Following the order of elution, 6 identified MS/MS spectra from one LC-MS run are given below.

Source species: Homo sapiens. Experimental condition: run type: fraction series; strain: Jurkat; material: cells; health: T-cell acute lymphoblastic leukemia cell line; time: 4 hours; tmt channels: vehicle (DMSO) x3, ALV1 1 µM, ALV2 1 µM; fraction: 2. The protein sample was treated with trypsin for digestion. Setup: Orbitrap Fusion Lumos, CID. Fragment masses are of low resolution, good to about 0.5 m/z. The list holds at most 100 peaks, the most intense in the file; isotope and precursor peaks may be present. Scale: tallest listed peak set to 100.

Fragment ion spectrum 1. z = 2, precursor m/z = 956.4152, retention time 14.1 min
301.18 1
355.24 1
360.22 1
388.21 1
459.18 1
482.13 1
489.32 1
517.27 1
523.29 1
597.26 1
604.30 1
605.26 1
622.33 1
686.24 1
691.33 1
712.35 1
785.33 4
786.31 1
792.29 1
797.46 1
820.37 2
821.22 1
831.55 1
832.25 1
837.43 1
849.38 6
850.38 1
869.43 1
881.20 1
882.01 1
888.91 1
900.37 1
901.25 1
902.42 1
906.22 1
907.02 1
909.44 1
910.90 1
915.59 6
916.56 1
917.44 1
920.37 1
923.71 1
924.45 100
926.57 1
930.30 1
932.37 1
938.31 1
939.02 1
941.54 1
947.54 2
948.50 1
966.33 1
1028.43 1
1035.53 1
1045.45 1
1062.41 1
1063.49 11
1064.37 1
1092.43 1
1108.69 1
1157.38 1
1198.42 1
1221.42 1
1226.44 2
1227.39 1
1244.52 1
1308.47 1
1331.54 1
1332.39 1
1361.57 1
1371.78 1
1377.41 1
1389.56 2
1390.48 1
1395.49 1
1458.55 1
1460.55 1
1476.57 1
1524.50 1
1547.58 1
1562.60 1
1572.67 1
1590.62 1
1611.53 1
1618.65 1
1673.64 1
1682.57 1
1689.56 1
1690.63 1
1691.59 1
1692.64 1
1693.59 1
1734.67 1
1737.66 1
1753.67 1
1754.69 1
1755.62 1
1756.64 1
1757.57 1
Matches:
* [TMT6plex]-ASESSEQDYYSNM[Oxidation]R (very likely)
Calculated mass: 1910.8155 Da | Mass error: +0.2 ppm | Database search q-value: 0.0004 | Order taken from the database: A1-D8, Y9-R14
Peak identities: 849.38 (y_6), 1063.49 (b_8), 947.54 (precursor-H2O++), 850.38 (y_6 isotope), 1064.37 (b_8 isotope)

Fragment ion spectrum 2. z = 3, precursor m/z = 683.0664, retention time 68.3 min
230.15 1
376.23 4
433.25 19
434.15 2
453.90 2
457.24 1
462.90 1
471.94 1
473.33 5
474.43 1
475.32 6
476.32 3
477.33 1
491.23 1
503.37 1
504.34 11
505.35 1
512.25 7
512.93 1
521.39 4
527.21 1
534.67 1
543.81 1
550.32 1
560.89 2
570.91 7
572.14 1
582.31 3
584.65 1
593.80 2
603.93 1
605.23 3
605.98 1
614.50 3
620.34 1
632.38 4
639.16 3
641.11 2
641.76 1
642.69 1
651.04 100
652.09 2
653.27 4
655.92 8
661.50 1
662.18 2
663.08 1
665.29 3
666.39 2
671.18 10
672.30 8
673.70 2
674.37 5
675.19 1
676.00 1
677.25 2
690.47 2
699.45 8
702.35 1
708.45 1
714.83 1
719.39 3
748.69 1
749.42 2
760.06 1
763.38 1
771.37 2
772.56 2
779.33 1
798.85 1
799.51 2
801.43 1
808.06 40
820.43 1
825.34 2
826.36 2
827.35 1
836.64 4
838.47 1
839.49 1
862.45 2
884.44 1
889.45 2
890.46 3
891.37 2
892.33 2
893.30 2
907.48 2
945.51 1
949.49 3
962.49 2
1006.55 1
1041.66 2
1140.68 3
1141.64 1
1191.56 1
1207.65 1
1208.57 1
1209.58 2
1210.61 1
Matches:
* [TMT6plex]-QVPVSTTVVSTSQAGK[TMT6plex] (very likely)
Calculated mass: 2046.1727 Da | Mass error: +2.3 ppm | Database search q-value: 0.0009 | Order taken from the database: Q1-V4, S5-V8, S10-T11
Peak identities: 376.23 (y_1), 433.25 (y_2), 504.34 (y_3), 632.38 (y_4), 719.39 (y_5), 907.48 (y_7), 653.27 (b_4), 1041.66 (b_8), 521.39 (b_8++), 1140.68 (b_9), 570.91 (b_9++), 808.06 (b_14++), 889.45 (y_7-H2O), 890.46 (y_7-NH3), 512.25 (b_8-H2O++), 655.92 (b_11-H2O++), 699.45 (b_12-H2O++), 434.15 (y_2 isotope), 505.35 (y_3 isotope), 891.37 (y_7-NH3 isotope), 1141.64 (b_9 isotope)

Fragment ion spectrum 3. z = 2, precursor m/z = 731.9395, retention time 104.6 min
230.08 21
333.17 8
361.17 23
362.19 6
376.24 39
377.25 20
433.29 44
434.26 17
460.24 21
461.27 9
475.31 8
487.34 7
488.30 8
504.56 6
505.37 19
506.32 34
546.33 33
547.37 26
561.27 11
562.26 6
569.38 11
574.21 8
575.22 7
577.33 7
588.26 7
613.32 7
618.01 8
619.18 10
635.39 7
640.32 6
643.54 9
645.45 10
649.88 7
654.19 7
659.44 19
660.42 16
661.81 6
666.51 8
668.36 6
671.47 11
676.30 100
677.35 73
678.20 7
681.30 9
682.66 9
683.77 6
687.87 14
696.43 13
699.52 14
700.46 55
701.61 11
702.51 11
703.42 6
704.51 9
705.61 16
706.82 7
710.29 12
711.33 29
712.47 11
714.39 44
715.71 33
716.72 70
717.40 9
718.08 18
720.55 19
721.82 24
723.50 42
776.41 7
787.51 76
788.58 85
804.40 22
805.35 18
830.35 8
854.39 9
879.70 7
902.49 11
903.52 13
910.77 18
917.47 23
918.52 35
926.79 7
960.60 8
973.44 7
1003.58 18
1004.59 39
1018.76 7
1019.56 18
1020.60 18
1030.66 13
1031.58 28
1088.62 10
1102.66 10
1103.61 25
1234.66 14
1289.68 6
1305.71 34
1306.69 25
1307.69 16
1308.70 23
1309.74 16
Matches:
* [TMT6plex]-MVTDGAILGK[TMT6plex] (near certain)
Calculated mass: 1461.8631 Da | Mass error: +0.9 ppm | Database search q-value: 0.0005 | Order taken from the database: G5-A6
Peak identities: 376.24 (y_1), 433.29 (y_2), 546.33 (y_3), 659.44 (y_4), 787.51 (y_6), 902.49 (y_7), 1003.58 (y_8), 1102.66 (y_9), 361.17 (b_1), 460.24 (b_2), 561.27 (b_3), 676.30 (b_4), 804.40 (b_6), 917.47 (b_7), 1030.66 (b_8), 333.17 (a_1), 776.41 (a_6), 362.19 (b_1 isotope), 434.26 (y_2 isotope)

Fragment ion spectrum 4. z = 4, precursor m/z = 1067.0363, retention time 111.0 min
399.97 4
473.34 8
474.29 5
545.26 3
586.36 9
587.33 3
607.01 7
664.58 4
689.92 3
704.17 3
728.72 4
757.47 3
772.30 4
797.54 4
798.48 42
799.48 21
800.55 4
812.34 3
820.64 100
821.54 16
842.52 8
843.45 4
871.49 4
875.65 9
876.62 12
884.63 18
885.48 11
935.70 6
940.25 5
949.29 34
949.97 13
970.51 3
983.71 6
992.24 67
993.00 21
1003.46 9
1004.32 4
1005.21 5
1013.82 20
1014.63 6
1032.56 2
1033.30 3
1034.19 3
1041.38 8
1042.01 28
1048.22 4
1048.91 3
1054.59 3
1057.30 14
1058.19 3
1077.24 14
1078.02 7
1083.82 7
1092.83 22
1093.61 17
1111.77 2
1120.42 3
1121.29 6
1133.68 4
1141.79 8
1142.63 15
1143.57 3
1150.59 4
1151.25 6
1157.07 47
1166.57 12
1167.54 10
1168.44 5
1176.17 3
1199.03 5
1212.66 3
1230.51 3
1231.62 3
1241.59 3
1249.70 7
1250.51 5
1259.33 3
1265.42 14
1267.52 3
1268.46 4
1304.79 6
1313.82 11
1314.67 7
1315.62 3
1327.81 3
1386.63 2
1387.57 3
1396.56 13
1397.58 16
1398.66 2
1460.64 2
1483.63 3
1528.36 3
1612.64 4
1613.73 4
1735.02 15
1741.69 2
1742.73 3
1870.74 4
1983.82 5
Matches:
* [TMT6plex]-SEATQEQYTESEEQLVASEEQPSQDGK[TMT6plex]PDLPK[TMT6plex] (near certain)
Calculated mass: 4264.1115 Da | Mass error: +1.1 ppm | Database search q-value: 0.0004 | Order taken from the database: S1-Q7, Q14-L15, P22-Q24, G26-K27, P28-D29, P31-K32
Peak identities: 473.34 (y_2), 586.36 (y_3), 798.48 (y_5), 1212.66 (y_7), 607.01 (y_7++), 1327.81 (y_8), 820.64 (y_11++), 884.63 (y_12++), 949.29 (y_13++), 1013.82 (y_14++), 1057.30 (y_15++), 1092.83 (y_16++), 842.52 (y_19+++), 1003.46 (b_7), 1166.57 (b_8), 1267.52 (b_9), 1396.56 (b_10), 1483.63 (b_11), 1612.64 (b_12), 1741.69 (b_13), 992.24 (b_15++), 1041.38 (b_16++), 1077.24 (b_17++), 1313.82 (b_21++), 875.65 (b_6 or y_12-H2O++), 587.33 (y_3 isotope), 799.48 (y_5 isotope), 1004.32 (b_7 isotope), 1167.54 (b_8 isotope), 1613.73 (b_12 isotope), 1742.73 (b_13 isotope)

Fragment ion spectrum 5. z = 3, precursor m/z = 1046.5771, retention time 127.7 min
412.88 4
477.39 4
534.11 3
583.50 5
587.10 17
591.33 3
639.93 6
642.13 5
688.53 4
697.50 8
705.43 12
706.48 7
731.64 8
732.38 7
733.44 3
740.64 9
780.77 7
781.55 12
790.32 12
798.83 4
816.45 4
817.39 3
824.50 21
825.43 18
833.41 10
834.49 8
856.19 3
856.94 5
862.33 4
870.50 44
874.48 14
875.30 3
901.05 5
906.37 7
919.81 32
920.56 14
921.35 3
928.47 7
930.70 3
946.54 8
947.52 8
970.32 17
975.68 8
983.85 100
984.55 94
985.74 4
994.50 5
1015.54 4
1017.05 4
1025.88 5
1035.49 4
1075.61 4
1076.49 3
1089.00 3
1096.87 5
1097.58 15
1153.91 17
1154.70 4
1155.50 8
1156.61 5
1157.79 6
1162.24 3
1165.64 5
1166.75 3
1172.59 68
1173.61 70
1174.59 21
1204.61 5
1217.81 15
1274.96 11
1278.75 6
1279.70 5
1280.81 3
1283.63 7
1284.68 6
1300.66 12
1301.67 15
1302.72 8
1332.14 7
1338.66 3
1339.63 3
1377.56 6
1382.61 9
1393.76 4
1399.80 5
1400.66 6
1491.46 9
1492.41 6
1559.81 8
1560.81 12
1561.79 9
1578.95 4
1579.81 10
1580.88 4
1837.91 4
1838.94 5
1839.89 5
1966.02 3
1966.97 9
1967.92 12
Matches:
* [TMT6plex]-RPLLDNQVINSVC[Carbamidomethyl]VQPELQNNTK[TMT6plex] (near certain)
Calculated mass: 3136.7069 Da | Mass error: +0.8 ppm | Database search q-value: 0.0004 | Order taken from the database: R1-D5, N6-V8, N10-S11, T22-K23
Peak identities: 477.39 (y_2), 591.33 (y_3), 705.43 (y_4), 833.41 (y_5), 946.54 (y_6), 1075.61 (y_7), 1172.59 (y_8), 587.10 (y_8++), 1300.66 (y_9), 1399.80 (y_10), 1559.81 (y_11), 1157.79 (y_18++), 824.50 (b_5), 412.88 (b_5++), 1165.64 (b_8), 583.50 (b_8++), 1278.75 (b_9), 639.93 (b_9++), 740.64 (b_11++), 1578.95 (b_12), 790.32 (b_12++), 1837.91 (b_14), 919.81 (b_14++), 1966.02 (b_15), 983.85 (b_15++), 816.45 (y_5-NH3), 928.47 (y_6-H2O), 1155.50 (y_8-NH3), 1283.63 (y_9-NH3), 1382.61 (y_10-NH3), 1560.81 (b_12-H2O), 706.48 (y_4 isotope), 1156.61 (y_8-NH3 isotope), 1166.75 (b_8 isotope), 1279.70 (b_9 isotope), 1284.68 (y_9-NH3 isotope), 1561.79 (b_12-H2O isotope)

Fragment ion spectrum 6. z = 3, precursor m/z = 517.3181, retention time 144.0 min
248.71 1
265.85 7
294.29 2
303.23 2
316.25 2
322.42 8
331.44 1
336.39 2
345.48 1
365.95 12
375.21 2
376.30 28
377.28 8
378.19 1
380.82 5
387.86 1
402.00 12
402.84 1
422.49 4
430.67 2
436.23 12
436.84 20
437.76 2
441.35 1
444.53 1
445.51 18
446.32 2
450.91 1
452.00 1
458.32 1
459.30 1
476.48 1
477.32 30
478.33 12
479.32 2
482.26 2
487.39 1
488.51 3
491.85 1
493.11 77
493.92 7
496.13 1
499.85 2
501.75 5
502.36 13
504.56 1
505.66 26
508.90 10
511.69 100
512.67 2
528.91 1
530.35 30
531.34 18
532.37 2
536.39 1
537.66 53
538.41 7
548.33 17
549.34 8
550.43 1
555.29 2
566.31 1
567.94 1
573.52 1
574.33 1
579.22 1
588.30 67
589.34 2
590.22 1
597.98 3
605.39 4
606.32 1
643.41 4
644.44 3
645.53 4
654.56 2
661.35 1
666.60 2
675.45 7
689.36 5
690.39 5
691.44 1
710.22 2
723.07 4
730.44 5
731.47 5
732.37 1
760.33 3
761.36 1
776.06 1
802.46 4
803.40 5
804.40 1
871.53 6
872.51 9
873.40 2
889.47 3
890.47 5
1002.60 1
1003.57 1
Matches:
* [TMT6plex]-C[Carbamidomethyl]LSVISLATK[TMT6plex] (near certain)
Calculated mass: 1548.9315 Da | Mass error: +0.6 ppm | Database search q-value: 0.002 | Order taken from the database: C1-V4
Peak identities: 376.30 (y_1), 477.32 (y_2), 548.33 (y_3), 689.36 (b_4), 802.46 (b_5), 402.00 (b_5++), 889.47 (b_6), 445.51 (b_6++), 537.66 (b_8++), 588.30 (b_9++), 530.35 (y_3-H2O), 643.41 (y_4-H2O), 365.95 (y_5-H2O++), 871.53 (b_6-H2O), 436.23 (b_6-H2O++), 493.11 (b_7-H2O++), 511.69 (precursor-H2O+++), 377.28 (y_1 isotope), 478.33 (y_2 isotope), 549.34 (y_3 isotope)